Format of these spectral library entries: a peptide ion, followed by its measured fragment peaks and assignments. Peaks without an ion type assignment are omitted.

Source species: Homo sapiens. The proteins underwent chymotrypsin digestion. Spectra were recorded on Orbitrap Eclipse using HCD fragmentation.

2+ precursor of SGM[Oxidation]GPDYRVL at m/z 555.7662
966.470,23 y8
902.473,20 y8-CH4SO
880.363,26 b8
819.435,1000 y7
802.415,26 y7-NH3
762.414,441 y6
665.362,96 y5
550.334,548 y4
546.758,23 prec-H2O++
532.248,19 int. PDYR
523.767,241 prec-CH4SO++
497.199,33 b6-CH4SO
483.739,57 y8++
475.226,24 y8-NH3++
451.740,145 y8-CH4SO++
440.683,18 b8++
410.225,36 y7++
387.271,84 y3
381.711,101 y6++
349.117,63 b4
331.107,20 b4-H2O
292.096,121 b3
285.119,53 b4-CH4SO
274.085,41 b3-H2O
270.108,20 int. GPD
231.170,22 y2
228.097,61 b3-CH4SO
213.086,19 int. PD
205.064,70 int. GM[Oxidation]
177.069,31 int. GM[Oxidation]-CO
145.060,35 b2
136.075,18 imm(Y)
132.102,20 y1
ID confidence: firm

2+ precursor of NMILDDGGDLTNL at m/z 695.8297
931.378,373 b9
787.350,114 y8-NH3
472.259,111 b4
359.175,1000 b3
347.192,132 y3
345.105,119 int. DDGG
330.166,184 y3-NH3
246.145,298 y2
246.090,618 b2
229.118,561 y2-NH3
228.135,116 y2-H2O
218.096,639 a2
ID confidence: firm

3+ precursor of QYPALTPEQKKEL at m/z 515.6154
1085.604,195 y9
972.530,234 y8
871.481,1000 y7
627.358,703 y11++
611.351,213 int. PEQKK
578.831,331 y10++
555.292,404 b5-H2O
543.317,153 y9++
517.333,231 y4
509.609,183 prec-H2O+++
486.772,352 y8++
442.208,220 b4-H2O
436.246,701 y7++
418.909,591 y11+++ M+1
418.575,585 y11+++
383.229,234 int. PALT
282.181,227 int. PAL
274.118,307 b2-H2O
264.134,854 a2
243.134,183 y2-H2O
136.076,677 imm(Y)
132.102,177 y1
ID confidence: firm